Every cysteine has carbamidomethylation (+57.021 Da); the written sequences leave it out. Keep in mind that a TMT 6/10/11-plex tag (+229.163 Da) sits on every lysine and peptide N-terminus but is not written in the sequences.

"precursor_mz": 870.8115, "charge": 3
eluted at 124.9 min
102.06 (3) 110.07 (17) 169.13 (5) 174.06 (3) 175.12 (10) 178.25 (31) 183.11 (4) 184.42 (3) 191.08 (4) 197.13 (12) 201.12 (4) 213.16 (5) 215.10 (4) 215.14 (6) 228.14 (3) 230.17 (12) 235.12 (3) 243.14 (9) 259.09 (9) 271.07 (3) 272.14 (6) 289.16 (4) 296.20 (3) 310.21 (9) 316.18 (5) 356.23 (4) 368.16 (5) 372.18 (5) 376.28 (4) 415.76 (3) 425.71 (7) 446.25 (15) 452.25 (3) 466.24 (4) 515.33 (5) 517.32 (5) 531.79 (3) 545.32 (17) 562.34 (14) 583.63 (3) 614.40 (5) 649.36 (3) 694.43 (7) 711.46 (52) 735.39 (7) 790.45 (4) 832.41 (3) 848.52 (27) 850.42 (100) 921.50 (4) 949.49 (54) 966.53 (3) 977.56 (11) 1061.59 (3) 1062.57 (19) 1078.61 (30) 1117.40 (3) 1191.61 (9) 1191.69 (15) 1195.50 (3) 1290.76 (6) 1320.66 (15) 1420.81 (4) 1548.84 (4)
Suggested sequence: SEVW[+3.9949]DVLEEVITEHPVLLNR (90%)
Modifications: oxidation to kynurenine on W4 | Formula: C114[13C]4H189N28[15N]O37 | Share of listed intensity explained: 82% | Bond coverage: 17 of 19 | From protein: DNA-directed RNA polymerase subunit beta' (rpoC, Q250N9) | Precursor neutral mass: 2609.413 Da | Order not shown by the fragments: S1-E2
Peak annotations:
| m/z | ion |
|---|---|
| 850.42 | b5 |
| 949.49 | b6 |
| 711.46 | y6 |
| 1078.61 | y9 |
| 848.52 | y7 |
| 1062.57 | b7 |
| 110.07 | Imm-H |
| 545.32 | b3 |
| 1320.66 | b9 |
| 1191.69 | y10 |
| 446.25 | b2 |
| 197.13 | internal-PV |
| 230.17 | tag ion |
| 977.56 | y8 |
| 175.12 | y1 |
| 1191.61 | b8 |
| 243.14 | internal-LE |
| 259.09 | internal-EE |
| 310.21 | internal-PVL |
| 735.39 | b4 |
| 694.43 | y6-NH3 |
| 215.14 | internal-IT |
| 1290.76 | y11 |
| 272.14 | y2-NH3 |
| 372.18 | internal-LEE |
| 368.16 | internal-TEH |
| 517.32 | a3 |
| 169.13 | internal-PV-CO |
| 614.40 | y5 |
| 213.16 | internal-VL |
| 515.33 | y4 |
| 1548.84 | y13 |
| 289.16 | y2 |
| 356.23 | y6^2 |
| 921.50 | a6 |
| 215.10 | internal-DV |
| 228.14 | internal-LN |
| 102.06 | Imm-E |
| 1061.59 | y9-NH3 |
| 832.41 | b5-H2O |
| 235.12 | internal-HP |

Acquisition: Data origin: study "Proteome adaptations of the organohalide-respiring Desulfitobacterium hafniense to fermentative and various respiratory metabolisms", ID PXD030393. Taxon: Desulfitobacterium hafniense DCB-2. Conditions of this sample: strain: DCB-2; material: cells; extract: OFF-Gel peptide fraction; fraction: 01. The protease used was trypsin. Fragmentation by HCD; spectra measured on Orbitrap Fusion Lumos.